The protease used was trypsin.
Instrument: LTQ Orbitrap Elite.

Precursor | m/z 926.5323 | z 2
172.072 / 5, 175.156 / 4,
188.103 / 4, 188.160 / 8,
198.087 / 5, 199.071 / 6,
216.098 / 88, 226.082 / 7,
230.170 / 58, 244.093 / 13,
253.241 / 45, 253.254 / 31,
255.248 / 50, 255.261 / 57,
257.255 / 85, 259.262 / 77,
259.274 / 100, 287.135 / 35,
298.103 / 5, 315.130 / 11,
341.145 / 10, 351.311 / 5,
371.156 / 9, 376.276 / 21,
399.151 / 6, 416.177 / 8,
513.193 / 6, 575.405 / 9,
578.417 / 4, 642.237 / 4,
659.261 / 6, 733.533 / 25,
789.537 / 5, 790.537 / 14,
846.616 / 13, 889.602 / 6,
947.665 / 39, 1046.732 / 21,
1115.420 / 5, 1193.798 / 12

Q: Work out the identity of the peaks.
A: 216.10 -> b2, 230.17 -> whole tag, 947.67 -> y4, 287.14 -> b3, 733.53 -> y2, 1046.73 -> y5, 376.28 -> y1, 846.62 -> y3, 1193.80 -> y6, 315.13 -> NAE internal, 416.18 -> b4, 659.26 -> b6, 513.19 -> b5-NH3, 399.15 -> b4-NH3, 199.07 -> b2-NH3, 198.09 -> b2-H2O, 642.24 -> b6-NH3, 188.10 -> a2

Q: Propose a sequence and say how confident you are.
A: TNAENEFVTIK[+229.1629]K[+229.1629] [0.99]

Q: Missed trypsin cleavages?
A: 1 in total, after K11.